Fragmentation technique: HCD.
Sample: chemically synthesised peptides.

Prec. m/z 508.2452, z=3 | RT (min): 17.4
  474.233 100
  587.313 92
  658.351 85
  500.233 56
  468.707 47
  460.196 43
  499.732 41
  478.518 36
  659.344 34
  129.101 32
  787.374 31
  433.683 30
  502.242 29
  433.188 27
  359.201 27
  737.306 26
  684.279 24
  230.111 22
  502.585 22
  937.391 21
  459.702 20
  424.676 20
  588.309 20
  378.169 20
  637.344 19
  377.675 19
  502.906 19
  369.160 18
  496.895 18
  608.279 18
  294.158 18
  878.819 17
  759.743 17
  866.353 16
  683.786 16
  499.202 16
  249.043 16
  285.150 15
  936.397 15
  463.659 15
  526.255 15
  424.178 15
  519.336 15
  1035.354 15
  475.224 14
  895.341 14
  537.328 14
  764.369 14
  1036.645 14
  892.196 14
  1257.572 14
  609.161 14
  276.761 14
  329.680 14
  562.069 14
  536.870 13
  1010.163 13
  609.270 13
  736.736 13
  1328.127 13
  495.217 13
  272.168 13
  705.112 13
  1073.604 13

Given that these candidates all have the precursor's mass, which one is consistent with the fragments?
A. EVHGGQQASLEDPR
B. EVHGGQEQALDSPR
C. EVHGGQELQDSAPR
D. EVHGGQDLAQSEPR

B fits best. Matched b and y fragment ions: 2 for A, 11 for B, 3 for C and 2 for D.

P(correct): 99%
Marked peaks: 474.233 y(4), 587.313 y(5), 658.351 y(6), 468.707 b(9)^2+, 460.196 b(9)-17^2+, 502.242 prec-18^3+, 433.188 b(8)^2+, 359.201 y(3), 737.306 b(7), 459.702 b(9)-18^2+, 424.676 b(8)-17^2+, 369.160 b(7)^2+, 608.279 b(6), 294.158 y(5)^2+, 285.150 y(5)-18^2+, 936.397 b(9), 424.178 b(8)-18^2+, 329.680 y(6)^2+, 272.168 y(2)